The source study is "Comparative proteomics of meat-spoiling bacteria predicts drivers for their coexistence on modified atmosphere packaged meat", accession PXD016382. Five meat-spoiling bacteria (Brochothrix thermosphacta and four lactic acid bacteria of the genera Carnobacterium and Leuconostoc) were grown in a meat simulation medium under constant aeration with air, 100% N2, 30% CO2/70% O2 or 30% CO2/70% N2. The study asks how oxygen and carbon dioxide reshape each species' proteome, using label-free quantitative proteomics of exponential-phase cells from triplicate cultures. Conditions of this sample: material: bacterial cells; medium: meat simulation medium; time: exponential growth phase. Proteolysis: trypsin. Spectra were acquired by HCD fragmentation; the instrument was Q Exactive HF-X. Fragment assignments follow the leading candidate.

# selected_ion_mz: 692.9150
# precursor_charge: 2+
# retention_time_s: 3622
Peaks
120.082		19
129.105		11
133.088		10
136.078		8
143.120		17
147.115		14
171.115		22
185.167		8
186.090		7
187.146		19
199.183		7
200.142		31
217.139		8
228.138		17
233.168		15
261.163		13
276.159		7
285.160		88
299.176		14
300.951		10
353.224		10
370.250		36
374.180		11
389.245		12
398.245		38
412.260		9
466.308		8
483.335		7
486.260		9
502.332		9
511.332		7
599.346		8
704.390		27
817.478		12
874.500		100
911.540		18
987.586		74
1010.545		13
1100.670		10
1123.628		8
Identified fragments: 147.115 (y1 +K), 276.159 (y2 +E), 389.245 (y3 +L), 502.332 (y4 +I), 704.390 (y6 +SD), 817.478 (y7 +I), 874.500 (y8 +G), 987.586 (y9 +L), 1100.670 (y10 +I), 171.115 (b2 +VA), 285.160 (b3 +N), 398.245 (b4 +I), 511.332 (b5 +L), 129.105 (y1-18), 599.346 (y5-18), 143.120 (a2), 370.250 (a4), 483.335 (a5), 186.090 (int. AN), 200.142 (int. NI-28), 228.138 (int. NI), 299.176 (int. ANI), 412.260 (int. ANIL)
Sequence: VANILGISDILEK (99%)
Elemental formula: C62H109N15O20 | Precursor mass error: +13.1 ppm | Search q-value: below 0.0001